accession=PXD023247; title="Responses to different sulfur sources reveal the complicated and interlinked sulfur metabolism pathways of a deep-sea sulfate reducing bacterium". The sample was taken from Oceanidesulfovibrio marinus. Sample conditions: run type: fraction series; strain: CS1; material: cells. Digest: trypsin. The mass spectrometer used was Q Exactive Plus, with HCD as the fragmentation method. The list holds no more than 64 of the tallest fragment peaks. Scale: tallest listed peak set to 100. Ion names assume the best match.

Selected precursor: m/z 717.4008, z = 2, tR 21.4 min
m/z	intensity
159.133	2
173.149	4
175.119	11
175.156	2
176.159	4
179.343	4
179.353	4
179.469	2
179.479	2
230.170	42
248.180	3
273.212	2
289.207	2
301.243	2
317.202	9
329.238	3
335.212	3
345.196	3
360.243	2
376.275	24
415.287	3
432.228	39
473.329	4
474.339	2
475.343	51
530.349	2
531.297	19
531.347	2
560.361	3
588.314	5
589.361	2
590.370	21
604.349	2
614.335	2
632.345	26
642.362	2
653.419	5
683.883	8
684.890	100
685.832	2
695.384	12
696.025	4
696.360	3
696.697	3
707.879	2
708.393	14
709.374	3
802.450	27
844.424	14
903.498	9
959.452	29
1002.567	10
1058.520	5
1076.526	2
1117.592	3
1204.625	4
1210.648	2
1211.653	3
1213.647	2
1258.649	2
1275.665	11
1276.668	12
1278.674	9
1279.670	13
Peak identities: 376.275 = y1 +K[+229.1629]; 475.343 = y2 +V; 590.370 = y3 +D; 802.450 = y5 +PD; 903.498 = y6 +T; 1002.567 = y7 +V; 1117.592 = y8 +D; 317.202 = b1 +[+229.1629]-S; 432.228 = b2 +D; 531.297 = b3 +V; 632.345 = b4 +T; 844.424 = b6 +PD; 959.452 = b7 +D; 1058.520 = b8 +V; 614.335 = b4-H2O; 289.207 = a1; 604.349 = a4; 708.393 = p-H2O 2+; 230.170 = intact tag
ID: [+229.1629]-SDVTPDDVK[+229.1629] - confident
Calculated monoisotopic mass: 1432.7815 Da | Bond coverage: 7 of 8 | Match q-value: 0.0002